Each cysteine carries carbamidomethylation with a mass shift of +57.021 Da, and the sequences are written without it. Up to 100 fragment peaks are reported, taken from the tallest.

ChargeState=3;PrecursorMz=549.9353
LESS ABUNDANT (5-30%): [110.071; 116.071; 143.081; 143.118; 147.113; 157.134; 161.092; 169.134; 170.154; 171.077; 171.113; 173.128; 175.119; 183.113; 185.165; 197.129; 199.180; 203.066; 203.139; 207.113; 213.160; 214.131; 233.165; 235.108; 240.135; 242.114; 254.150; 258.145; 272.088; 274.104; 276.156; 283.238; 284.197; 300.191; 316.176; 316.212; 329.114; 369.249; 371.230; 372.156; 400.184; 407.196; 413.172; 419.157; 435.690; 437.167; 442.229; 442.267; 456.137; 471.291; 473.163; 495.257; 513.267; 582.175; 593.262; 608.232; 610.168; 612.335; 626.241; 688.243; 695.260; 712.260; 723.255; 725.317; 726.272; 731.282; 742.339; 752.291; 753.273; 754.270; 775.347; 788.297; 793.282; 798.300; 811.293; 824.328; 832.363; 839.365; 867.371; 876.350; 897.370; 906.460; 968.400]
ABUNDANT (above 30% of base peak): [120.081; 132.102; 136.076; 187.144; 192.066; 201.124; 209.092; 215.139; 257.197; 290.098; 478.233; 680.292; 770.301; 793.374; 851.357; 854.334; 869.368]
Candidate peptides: {"AGDDNIGVLISDAMEK": "99%"}
PTMs: none
Formula: C68H114N18O27S
Calculated monoisotopic mass: 1646.7822 Da
Precursor mass error: +1.2 ppm
Backbone bonds with an ion: 9 of 15
Neutral mass: 1646.784 Da
Peptide ends: one end was not made by the enzyme
Residues the ladder does not order: A1-N5, I6-V8
Annotation: 147.113 y1, 276.156 y2, 407.196 y3, 478.233 y4, 593.262 y5, 680.292 y6, 793.374 y7, 906.460 y8, 473.163 b5, 742.339 b8, 258.145 y2-H2O, 456.137 b5-NH3, 626.241 b7-NH3, 725.317 b8-NH3

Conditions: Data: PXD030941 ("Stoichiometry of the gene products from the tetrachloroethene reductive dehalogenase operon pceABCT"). The digesting enzyme was trypsin. Spectra were acquired on Orbitrap Exploris 480.